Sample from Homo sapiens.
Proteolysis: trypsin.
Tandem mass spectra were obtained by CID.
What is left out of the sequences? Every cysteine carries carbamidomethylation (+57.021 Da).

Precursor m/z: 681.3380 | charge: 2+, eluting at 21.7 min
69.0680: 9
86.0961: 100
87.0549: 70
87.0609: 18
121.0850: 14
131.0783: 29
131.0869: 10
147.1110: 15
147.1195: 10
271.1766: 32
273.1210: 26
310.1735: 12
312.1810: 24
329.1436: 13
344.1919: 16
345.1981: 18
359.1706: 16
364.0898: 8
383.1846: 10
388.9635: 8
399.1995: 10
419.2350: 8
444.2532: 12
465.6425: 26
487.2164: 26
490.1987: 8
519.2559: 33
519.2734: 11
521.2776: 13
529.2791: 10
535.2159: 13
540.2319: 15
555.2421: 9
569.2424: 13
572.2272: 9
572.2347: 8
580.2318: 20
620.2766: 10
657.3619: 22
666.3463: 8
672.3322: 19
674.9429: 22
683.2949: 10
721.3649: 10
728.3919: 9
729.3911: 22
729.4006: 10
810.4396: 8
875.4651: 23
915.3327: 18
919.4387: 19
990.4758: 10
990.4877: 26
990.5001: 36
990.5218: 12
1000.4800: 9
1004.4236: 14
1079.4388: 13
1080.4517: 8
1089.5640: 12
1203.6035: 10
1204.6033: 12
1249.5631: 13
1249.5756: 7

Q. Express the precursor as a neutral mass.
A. The expression (m/z − 1.00728) × 2 evaluates to 1360.661 Da.

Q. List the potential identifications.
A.
  SANVDFAFSLYK (prob. 99%)

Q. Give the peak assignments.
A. 147.1110 -> y1, 310.1735 -> y2, 657.3619 -> y5, 728.3919 -> y6, 875.4651 -> y7, 990.4877 -> y8, 1089.5640 -> y9, 1203.6035 -> y10, 273.1210 -> b3, 487.2164 -> b5, 672.3322 -> p-H2O++, 329.1436 -> internal-NVD, 86.0961 -> immonium L/I, 87.0549 -> immonium N, 1204.6033 -> y10 M+1

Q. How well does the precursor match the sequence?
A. A theoretical m/z of 681.3404 puts the error at -3.6 ppm.